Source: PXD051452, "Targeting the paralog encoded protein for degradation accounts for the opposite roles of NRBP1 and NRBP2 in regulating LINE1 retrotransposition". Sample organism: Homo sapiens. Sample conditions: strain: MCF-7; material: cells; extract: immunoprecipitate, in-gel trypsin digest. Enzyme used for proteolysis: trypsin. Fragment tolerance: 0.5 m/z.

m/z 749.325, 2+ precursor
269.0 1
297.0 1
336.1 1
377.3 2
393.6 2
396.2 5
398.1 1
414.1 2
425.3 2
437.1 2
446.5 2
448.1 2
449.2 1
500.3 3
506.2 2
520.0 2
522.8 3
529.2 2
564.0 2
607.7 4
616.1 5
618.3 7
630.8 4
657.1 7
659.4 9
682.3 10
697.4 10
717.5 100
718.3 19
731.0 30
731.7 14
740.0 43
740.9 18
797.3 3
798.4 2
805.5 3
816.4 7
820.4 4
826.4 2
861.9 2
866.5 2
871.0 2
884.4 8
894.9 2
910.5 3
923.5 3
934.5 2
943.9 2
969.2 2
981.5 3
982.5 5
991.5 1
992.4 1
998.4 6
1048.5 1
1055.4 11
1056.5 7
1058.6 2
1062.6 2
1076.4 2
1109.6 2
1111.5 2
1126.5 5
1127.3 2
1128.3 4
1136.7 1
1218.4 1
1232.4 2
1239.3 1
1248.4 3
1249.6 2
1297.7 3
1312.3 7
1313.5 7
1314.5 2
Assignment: GKGEAGNSDSM(ox)C(cam)LR
Assignment confidence: near certain
Runners-up: none
Mods: oxidation on M11 and carbamidomethylation on C12 | Theoretical neutral mass: 1496.6348 Da | Organism: Homo sapiens | Neutral mass: 1496.635 Da | Order taken from the database: G1-E4, S10-M11, C12-R14
Explained peaks:
740.0: parent-H2O 2+
1055.4: y9
682.3: y5
884.4: y7
1056.5: y9 isotope
816.4: b9
998.4: y8
1126.5: y10
797.3: y6
500.3: b6
448.1: y3
1127.3: y10 isotope